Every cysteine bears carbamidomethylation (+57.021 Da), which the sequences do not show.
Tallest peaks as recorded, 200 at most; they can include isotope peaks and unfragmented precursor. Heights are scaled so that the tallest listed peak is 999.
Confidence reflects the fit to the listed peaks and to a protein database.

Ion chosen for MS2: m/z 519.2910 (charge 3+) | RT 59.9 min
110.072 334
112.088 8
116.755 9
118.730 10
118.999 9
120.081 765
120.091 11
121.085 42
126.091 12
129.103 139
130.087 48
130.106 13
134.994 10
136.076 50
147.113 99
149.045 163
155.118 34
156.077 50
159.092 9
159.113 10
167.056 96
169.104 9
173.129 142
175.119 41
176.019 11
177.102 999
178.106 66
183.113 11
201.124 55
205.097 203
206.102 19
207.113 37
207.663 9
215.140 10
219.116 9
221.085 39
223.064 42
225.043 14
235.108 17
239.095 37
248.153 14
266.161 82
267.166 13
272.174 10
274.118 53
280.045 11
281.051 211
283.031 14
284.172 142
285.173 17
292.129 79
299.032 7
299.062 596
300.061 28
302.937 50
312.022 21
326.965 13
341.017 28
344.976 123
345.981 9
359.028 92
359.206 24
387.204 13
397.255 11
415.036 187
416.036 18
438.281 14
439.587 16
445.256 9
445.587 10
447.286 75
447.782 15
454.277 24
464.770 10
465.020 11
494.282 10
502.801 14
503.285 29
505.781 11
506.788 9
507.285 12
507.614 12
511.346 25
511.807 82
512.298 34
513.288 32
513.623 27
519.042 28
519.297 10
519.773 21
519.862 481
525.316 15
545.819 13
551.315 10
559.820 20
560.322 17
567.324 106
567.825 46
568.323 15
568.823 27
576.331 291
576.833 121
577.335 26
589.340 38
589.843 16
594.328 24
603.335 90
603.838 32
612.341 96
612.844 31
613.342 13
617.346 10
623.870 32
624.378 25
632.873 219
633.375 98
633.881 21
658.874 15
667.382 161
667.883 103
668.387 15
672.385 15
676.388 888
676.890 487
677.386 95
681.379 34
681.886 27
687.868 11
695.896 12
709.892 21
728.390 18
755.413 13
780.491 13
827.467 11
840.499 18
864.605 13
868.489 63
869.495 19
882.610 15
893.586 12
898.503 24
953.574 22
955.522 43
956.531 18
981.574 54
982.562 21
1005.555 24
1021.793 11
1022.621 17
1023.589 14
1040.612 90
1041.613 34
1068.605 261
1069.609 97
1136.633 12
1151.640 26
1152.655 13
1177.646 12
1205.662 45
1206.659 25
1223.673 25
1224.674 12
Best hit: GFSLEELRVAGIHK - high
Modifications: none
Calculated monoisotopic mass: 1554.8518 Da
Intensity explained: 58%
Bonds covered: 11 of 13
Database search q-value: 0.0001
From protein: Large ribosomal subunit protein eL13 (RPL13, P26373)
Residues: 75-88
Taxon: Homo sapiens
Observed mass: 1554.851 Da
Order not fixed by the main ion series: G1-F2, R8-V9
Peak assignments:
a2: 177.102
y12^2+: 676.388
immonium F: 120.081
y12^2+ 13C: 676.890
immonium H: 110.072
y10^2+: 576.331
y11^2+: 632.873
b2: 205.097
y12-H2O^2+: 667.382
SL-CO internal: 173.129
y2: 284.172
y1-H2O: 129.103
y10^2+ 13C: 576.833
y10-H2O^2+: 567.324
y12-H2O^2+ 13C: 667.883
y1: 147.113
y11^2+ 13C: 633.375
y12^2+ 13C2: 677.386
y9^2+: 511.807
y2-H2O: 266.161
b3: 292.129
y8^2+: 447.286
a2 13C: 178.106
SL internal: 201.124
b3-H2O: 274.118
y1-NH3: 130.087
y10-H2O^2+ 13C: 567.825
immonium F 13C: 121.085
FS-CO internal: 207.113
y11-H2O^2+: 623.870
prec-H2O^3+: 513.288
prec-H2O^3+ 13C: 513.623
y10^2+ 13C2: 577.335
y4: 454.277
y11^2+ 13C2: 633.881
b2 13C: 206.102
y9: 1022.621
y2 13C: 285.173
FS internal: 235.108
y5: 525.316
y10-H2O^2+ 13C2: 568.323
y12-H2O^2+ 13C2: 668.387
y9-H2O^2+: 502.801
b4-H2O: 387.204
y2-H2O 13C: 267.166
y7: 780.491
y1-H2O 13C: 130.106
SL-H2O internal: 183.113
y3: 397.255
immonium R-NH3: 112.088

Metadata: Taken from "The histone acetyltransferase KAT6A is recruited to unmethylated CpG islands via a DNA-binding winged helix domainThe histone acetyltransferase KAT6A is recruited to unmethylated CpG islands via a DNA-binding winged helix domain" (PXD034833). The sample analysed here came from Homo sapiens. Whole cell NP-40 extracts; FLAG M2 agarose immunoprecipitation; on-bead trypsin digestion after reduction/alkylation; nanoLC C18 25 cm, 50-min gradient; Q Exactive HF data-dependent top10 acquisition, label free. The sample: strain: HEK293; material: cells; extract: FLAG immunoprecipitation. Digest: trypsin. Measured on Q Exactive HF (HCD).